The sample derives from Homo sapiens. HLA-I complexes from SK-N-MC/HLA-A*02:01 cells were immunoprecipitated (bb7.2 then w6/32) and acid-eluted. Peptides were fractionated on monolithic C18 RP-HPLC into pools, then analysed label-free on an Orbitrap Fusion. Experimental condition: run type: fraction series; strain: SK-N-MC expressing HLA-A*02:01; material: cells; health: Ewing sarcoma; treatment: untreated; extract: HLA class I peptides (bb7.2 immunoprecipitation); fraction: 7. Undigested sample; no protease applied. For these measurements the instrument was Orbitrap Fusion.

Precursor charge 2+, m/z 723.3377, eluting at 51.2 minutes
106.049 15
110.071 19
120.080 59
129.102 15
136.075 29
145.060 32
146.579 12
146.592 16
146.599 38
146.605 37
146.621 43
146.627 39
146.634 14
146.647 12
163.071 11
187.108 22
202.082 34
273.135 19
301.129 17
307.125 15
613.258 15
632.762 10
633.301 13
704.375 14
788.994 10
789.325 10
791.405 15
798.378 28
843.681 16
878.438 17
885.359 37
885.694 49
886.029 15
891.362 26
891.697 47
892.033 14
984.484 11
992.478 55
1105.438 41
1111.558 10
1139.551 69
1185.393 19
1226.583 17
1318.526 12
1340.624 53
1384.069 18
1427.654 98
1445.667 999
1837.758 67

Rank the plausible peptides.
1. KGSLGGGFSSGGFSGGS (99%)

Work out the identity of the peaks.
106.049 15 y1
110.071 19 n/a
120.080 59 imm. F
129.102 15 n/a
136.075 29 n/a
145.060 32 y2-H2O
146.579 12 n/a
146.592 16 n/a
146.599 38 n/a
146.605 37 n/a
146.621 43 n/a
146.627 39 n/a
146.634 14 n/a
146.647 12 n/a
163.071 11 y2
187.108 22 n/a
202.082 34 y3-H2O
273.135 19 n/a
301.129 17 n/a
307.125 15 y4
613.258 15 n/a
632.762 10 n/a
633.301 13 b15-H2O^2
704.375 14 b8
788.994 10 n/a
789.325 10 n/a
791.405 15 b9
798.378 28 n/a
843.681 16 n/a
878.438 17 b10
885.359 37 n/a
885.694 49 n/a
886.029 15 n/a
891.362 26 n/a
891.697 47 n/a
892.033 14 n/a
984.484 11 n/a
992.478 55 b12
1105.438 41 n/a
1111.558 10 a13
1139.551 69 b13
1185.393 19 n/a
1226.583 17 b14
1318.526 12 n/a
1340.624 53 b16
1384.069 18 n/a
1427.654 98 n/a
1445.667 999 parent
1837.758 67 n/a

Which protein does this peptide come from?
Keratin, type I cytoskeletal 10 (KRT10, P13645), residues 40 to 56.

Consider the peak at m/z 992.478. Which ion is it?
Identity of m/z 992.478: b12 - the first 12 residues (KGSLGGGFSSGG), charge 1+.

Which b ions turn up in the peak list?
b8, b9, b10, b12, b13, b14 and b16.

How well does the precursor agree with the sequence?
Compared with the calculated m/z (723.3364), the error amounts to +1.8 ppm.